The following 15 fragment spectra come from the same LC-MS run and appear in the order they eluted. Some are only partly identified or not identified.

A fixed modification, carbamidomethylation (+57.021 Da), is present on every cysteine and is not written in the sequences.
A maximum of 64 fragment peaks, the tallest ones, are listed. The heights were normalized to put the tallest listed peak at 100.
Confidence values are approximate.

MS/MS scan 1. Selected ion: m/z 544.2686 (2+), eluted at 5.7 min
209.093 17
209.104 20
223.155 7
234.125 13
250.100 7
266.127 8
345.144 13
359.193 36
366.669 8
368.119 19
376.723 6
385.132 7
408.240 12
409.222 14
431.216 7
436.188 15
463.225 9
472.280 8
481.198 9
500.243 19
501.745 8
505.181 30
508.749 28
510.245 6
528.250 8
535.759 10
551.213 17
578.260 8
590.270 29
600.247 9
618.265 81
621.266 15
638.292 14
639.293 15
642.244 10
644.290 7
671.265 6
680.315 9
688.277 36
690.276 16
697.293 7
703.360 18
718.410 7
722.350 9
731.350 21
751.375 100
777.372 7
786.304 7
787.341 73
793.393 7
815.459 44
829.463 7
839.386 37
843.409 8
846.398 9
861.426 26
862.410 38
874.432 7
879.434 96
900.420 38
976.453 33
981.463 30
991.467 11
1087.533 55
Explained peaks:
- 409.222: y3
- 638.292: y5
- 751.375: y6
- 879.434: y7
- 508.749: y8(2+)
- 209.104: b2
- 621.266: y5-17
- 861.426: y7-18
- 862.410: y7-17
- 431.216: y7-18(2+)
- 535.759: precursor-17(2+)
- 1087.533: precursor
Putative peptide: AHQINDAYR (very likely, 90%)
Intensity explained: 32%

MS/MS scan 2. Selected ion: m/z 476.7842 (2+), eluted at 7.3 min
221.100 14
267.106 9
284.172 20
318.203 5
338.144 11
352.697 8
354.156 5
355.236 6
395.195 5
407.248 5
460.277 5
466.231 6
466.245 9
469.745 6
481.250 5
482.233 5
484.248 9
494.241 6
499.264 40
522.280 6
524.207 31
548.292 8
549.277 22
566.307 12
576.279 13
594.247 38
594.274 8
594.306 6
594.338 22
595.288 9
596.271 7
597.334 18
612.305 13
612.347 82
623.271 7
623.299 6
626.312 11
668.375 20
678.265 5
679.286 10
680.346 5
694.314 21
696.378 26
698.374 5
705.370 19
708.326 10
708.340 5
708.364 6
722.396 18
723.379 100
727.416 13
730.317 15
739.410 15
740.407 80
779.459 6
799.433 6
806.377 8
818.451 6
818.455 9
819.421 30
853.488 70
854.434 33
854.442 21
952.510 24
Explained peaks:
- 284.172: y2
- 499.264: y4
- 612.347: y5
- 740.407: y6
- 853.488: y7
- 481.250: y4-18
- 482.233: y4-17
- 594.338: y5-18
- 722.396: y6-18
- 723.379: y6-17
- 355.236: int(LQL)
- 466.245: int(LSQH)
Putative peptide: VLQLSQHK (very likely, 95%)
Intensity explained: 42%

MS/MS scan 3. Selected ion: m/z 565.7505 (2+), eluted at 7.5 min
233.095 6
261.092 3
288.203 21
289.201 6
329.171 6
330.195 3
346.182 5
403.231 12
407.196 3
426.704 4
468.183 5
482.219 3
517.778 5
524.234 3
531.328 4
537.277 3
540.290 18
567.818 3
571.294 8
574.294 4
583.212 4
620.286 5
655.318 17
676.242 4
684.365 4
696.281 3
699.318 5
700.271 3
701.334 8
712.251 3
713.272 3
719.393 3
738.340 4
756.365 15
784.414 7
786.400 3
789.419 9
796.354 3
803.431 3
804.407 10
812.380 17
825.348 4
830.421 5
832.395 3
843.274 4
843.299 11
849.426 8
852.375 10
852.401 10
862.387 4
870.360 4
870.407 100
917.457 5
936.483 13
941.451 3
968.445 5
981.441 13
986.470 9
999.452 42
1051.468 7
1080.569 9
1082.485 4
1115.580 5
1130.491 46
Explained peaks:
- 288.203: y2
- 403.231: y3
- 540.290: y4
- 756.365: y6
- 407.196: y7(2+)
- 870.407: y8
- 999.452: y9
- 261.092: b2
- 843.299: b8
- 796.354: y7-17
- 852.401: y8-18
- 426.704: y8-18(2+)
- 981.441: y9-18
- 233.095: a2
- 1130.491: precursor
Putative peptide: MEGGSEHDLR (near certain, 98%)
Intensity explained: 53%

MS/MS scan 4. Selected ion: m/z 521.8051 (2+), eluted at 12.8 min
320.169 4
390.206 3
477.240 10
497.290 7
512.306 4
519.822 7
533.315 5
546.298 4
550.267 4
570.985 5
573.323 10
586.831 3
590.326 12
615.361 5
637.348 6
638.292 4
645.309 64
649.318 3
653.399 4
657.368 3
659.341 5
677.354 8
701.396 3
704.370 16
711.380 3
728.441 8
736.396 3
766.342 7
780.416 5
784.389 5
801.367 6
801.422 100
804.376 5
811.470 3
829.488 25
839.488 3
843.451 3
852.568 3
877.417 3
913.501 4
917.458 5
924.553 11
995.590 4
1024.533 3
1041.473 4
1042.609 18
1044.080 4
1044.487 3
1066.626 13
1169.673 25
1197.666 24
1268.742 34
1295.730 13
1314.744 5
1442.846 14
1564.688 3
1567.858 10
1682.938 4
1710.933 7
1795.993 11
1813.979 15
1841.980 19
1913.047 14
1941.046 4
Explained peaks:
- 390.206: y3
- 477.240: y4
- 590.326: y5
- 704.370: y6
- 801.422: y7
- 653.399: b6
- 784.389: y7-17
Putative peptide: KIPNLSTNR (very likely, 90%)
Intensity explained: 23%

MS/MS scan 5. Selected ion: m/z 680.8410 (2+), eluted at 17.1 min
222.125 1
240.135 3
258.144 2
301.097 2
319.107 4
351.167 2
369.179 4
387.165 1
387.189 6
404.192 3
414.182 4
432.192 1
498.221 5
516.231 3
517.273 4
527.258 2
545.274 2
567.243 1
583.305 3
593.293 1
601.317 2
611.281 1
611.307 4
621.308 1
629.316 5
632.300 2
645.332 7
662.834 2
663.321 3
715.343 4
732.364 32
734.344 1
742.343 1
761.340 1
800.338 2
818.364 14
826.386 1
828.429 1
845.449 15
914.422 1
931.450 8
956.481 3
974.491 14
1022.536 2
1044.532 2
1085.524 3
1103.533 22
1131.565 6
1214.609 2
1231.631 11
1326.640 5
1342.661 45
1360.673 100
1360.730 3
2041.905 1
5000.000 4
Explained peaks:
- 732.364: y6
- 845.449: y7
- 974.491: y8
- 1103.533: y9
- 1231.631: y10
- 258.144: b2
- 387.189: b3
- 516.231: b4
- 629.316: b5
- 1085.524: b9
- 715.343: y6-17
- 828.429: y7-17
- 956.481: y8-18
- 1214.609: y10-17
- 240.135: b2-18
- 369.179: b3-18
- 498.221: b4-18
- 611.307: b5-18
- 1360.673: precursor
Putative peptide: EKEEIDLNNEK (very likely, 90%)
Intensity explained: 62%

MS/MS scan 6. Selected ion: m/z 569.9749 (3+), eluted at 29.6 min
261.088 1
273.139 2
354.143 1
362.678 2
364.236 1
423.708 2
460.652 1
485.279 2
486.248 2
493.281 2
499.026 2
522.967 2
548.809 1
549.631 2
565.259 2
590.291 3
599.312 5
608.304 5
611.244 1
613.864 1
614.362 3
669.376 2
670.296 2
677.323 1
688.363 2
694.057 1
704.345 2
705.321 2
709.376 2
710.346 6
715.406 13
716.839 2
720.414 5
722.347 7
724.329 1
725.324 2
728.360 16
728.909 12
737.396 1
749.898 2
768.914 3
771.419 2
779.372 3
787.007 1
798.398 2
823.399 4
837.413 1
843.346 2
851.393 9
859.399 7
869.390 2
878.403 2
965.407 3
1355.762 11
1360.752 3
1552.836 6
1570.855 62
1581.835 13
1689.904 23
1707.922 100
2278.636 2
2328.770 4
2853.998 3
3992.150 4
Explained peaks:
- 715.406: y7
- 613.864: y11(2+)
- 1355.762: y12
- 728.909: y13(2+)
- 1570.855: y14
- 611.244: b5
- 724.329: b6
- 837.413: b7
- 669.376: y12-18(2+)
- 1552.836: y14-18
- 1707.922: precursor
Putative peptide: HNTEEIIRPGIVSSR (very likely, 95%)
Intensity explained: 53%

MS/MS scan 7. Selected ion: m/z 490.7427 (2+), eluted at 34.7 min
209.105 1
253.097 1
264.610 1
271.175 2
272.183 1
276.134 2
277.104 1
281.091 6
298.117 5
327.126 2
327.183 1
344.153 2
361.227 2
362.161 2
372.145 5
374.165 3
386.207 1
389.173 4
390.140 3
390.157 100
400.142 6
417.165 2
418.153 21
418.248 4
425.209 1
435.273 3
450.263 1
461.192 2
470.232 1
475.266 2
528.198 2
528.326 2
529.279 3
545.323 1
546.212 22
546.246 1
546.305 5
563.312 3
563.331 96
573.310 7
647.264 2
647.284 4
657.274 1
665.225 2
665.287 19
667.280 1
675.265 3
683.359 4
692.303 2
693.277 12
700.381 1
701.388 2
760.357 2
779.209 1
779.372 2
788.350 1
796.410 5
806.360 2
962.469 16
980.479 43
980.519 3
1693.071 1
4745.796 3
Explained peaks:
- 435.273: y3
- 563.331: y4
- 418.153: b4
- 546.212: b5
- 693.277: b6
- 806.360: b7
- 271.175: y2-17
- 546.305: y4-17
- 400.142: b4-18
- 528.198: b5-18
- 675.265: b6-18
- 788.350: b7-18
- 390.157: a4
- 665.287: a6
Putative peptide: DTSNQFIR (likely, 70%); alternatively other (long shot, 30%)

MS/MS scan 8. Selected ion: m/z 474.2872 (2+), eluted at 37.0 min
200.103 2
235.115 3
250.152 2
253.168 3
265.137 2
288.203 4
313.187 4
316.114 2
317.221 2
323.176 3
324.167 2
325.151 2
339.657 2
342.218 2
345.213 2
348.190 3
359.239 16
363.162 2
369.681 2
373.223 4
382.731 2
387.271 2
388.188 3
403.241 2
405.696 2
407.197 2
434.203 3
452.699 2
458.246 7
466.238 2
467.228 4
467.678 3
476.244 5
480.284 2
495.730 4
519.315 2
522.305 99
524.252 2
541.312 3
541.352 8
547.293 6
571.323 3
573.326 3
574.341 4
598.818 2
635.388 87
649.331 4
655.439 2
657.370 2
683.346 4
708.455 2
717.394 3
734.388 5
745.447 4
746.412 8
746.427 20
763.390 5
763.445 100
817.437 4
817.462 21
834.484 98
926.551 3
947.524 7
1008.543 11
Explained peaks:
- 288.203: y2
- 359.239: y3
- 522.305: y4
- 635.388: y5
- 763.445: y6
- 834.484: y7
- 313.187: b3
- 746.412: y6-17
- 817.462: y7-17
- 571.323: b5-18
- 200.103: int(AQ)
- 348.190: int(IYA)
Putative peptide: IAQIYAIR (very likely, 95%)
Intensity explained: 70%

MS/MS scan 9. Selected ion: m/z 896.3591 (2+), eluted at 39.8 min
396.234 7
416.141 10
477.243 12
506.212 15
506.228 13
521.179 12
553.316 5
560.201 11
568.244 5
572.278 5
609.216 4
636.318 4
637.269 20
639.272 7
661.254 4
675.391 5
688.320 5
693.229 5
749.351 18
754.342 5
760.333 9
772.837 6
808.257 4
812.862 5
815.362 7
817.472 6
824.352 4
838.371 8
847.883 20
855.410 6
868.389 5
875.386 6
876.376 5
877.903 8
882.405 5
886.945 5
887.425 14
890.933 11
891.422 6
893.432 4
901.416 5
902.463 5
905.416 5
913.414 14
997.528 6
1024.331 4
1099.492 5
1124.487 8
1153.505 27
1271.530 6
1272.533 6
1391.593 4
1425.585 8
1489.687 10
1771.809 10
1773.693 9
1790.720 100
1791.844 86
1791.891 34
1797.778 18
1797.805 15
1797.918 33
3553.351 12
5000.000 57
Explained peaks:
- 477.243: y5
- 637.269: y6
- 913.414: y8
- 1099.492: y10
- 1271.530: y12
- 772.837: y14(2+)
- 521.179: b4
- 693.229: b6
- 416.141: b3-18
- 560.201: b5-18
- 1024.331: b9-18
- 1272.533: y12+i
Putative peptide: CSWSGDGEYICGASSR (very likely, 90%)
Intensity explained: 14%

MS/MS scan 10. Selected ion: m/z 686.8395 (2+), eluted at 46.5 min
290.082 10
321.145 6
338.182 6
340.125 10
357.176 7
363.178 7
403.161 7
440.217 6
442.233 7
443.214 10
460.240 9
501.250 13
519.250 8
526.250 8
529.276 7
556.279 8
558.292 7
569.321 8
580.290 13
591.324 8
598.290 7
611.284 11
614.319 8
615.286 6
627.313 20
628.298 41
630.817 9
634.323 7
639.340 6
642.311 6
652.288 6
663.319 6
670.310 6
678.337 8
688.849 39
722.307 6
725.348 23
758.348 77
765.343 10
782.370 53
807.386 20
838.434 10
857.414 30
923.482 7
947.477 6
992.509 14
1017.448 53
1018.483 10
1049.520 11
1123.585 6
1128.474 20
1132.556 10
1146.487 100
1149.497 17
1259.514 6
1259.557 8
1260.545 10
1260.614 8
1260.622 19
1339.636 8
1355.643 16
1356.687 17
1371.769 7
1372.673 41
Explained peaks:
- 338.182: y2
- 501.250: y3
- 758.348: y5
- 857.414: y6
- 1017.448: y7
- 1146.487: y8
- 1259.557: y9
- 1128.474: y8-18
- 357.176: int(VEQ)
Putative peptide: IIECVEQYYR (very likely, 90%)
Intensity explained: 32%

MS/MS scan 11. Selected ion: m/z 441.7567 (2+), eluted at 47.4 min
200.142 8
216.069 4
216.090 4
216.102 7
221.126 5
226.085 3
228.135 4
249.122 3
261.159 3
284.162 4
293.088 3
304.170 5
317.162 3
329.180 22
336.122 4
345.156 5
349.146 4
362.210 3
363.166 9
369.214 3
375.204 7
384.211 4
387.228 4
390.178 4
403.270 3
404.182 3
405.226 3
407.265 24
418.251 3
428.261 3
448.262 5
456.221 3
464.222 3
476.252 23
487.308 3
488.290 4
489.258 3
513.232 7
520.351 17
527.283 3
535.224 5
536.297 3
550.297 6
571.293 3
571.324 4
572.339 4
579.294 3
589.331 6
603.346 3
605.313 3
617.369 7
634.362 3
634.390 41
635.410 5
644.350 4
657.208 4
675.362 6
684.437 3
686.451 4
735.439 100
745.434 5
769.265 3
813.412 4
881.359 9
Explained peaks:
- 407.265: y3
- 520.351: y4
- 634.390: y5
- 735.439: y6
- 249.122: b2
- 363.166: b3
- 476.252: b4
- 617.369: y5-17
- 345.156: b3-18
- 605.313: b5-18
- 221.126: a2
- 228.135: int(NI)
- 261.159: int(IF)
- 329.180: int(TNI)
- 375.204: int(NIF)
- 488.290: int(NIFI)
Putative peptide: FTNIFIK (long shot, 30%); alternatively FTNLFLK (long shot, 30%); alternatively other (toss-up, 40%)

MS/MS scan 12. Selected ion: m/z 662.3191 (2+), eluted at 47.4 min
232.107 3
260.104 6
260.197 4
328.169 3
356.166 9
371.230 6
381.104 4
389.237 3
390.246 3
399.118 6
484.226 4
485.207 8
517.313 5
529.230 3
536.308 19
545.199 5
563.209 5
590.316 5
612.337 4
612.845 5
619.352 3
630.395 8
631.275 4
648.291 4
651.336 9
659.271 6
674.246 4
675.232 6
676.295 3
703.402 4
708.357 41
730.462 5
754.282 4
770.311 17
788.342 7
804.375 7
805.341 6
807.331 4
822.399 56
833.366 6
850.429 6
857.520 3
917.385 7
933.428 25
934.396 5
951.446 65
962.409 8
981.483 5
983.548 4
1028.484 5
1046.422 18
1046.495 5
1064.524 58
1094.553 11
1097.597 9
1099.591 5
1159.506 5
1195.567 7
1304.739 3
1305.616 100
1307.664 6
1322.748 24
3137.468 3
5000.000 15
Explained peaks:
- 260.197: y2
- 389.237: y3
- 536.308: y4
- 651.336: y5
- 708.357: y6
- 822.399: y7
- 951.446: y8
- 1064.524: y9
- 1195.567: y10
- 260.104: b2
- 371.230: y3-18
- 933.428: y8-18
- 356.166: b3-17
- 484.226: b4-18
- 485.207: b4-17
- 770.311: b7-18
- 917.385: b8-18
- 1046.422: b9-18
- 1159.506: b10-18
Putative peptide: QMIENGDFELK (near certain, 99%)
Intensity explained: 51%

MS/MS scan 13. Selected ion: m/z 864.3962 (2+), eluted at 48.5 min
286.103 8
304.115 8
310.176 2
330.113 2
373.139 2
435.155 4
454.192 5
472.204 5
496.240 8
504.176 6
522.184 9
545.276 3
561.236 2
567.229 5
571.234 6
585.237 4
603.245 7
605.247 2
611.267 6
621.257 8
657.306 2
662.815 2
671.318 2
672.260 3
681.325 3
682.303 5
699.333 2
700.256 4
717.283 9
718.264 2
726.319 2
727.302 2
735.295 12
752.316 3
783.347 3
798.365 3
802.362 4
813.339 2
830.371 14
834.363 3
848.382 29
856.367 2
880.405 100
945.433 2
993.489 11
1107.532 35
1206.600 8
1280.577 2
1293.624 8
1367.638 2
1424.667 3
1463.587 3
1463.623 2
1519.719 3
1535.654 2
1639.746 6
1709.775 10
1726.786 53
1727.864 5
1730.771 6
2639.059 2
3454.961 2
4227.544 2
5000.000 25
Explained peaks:
- 310.176: y2
- 496.240: y4
- 611.267: y5
- 1206.600: y11
- 1293.624: y12
- 1424.667: y13
- 304.115: b3
- 435.155: b4
- 522.184: b5
- 752.316: y7-17
- 848.382: y8-18
- 286.103: b3-18
- 504.176: b5-18
Putative peptide: SSEMSINIPTGDGEYK (very likely, 90%)
Intensity explained: 20%

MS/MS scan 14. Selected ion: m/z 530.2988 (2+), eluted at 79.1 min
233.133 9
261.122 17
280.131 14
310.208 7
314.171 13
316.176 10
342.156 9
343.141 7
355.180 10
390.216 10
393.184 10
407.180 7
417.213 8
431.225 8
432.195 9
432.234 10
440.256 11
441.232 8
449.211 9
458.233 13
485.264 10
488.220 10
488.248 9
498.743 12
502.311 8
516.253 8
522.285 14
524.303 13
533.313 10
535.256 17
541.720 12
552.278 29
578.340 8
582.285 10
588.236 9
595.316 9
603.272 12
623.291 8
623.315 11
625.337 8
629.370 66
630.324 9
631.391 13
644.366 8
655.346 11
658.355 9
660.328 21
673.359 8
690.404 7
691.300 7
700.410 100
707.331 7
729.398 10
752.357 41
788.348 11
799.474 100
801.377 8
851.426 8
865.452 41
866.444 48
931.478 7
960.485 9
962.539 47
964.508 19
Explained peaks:
- 629.370: y6
- 700.410: y7
- 799.474: y8
- 962.539: y9
- 261.122: b2
- 431.225: b4
- 658.355: b6
- 729.398: b7
Putative peptide: PYVAQVAVGR (very likely, 90%)
Intensity explained: 34%
Looks chimeric with: PVLEAYGNAK/2 at m/z 531.28, with b3 310.208, y5 552.278, y6 623.315, y7 752.357, y9 964.508

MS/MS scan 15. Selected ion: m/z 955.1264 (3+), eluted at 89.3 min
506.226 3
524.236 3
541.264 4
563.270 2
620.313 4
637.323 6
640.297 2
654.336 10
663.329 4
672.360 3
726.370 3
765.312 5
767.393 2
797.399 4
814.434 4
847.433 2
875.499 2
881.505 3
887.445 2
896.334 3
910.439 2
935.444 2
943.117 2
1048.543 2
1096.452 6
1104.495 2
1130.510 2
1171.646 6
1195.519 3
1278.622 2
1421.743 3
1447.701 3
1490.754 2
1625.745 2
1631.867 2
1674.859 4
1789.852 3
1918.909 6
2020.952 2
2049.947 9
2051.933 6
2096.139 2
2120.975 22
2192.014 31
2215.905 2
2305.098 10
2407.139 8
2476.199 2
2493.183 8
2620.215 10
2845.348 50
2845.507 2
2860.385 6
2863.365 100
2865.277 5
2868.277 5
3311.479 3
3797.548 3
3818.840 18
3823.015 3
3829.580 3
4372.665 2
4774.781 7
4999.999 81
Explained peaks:
- 2049.947: y18
- 2120.975: y19
- 2192.014: y20
- 2305.098: y21
- 2493.183: y23
- 672.360: b6
- 814.434: b8
- 541.264: b5-18
- 726.370: b7-17
- 797.399: b8-17
- 2863.365: precursor
Putative peptide: QLESTIAAM[Oxidation]QADLDEAVGELKNSEER (toss-up, 60%); alternatively other (toss-up, 40%)

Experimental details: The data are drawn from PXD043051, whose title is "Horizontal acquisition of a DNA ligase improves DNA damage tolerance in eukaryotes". Species of origin: Adineta vaga. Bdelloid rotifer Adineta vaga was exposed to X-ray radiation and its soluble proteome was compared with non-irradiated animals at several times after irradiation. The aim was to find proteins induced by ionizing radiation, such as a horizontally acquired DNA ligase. Conditions of this sample: material: whole animal soluble protein extract. Protease for the digest: trypsin. Acquired on timsTOF Pro.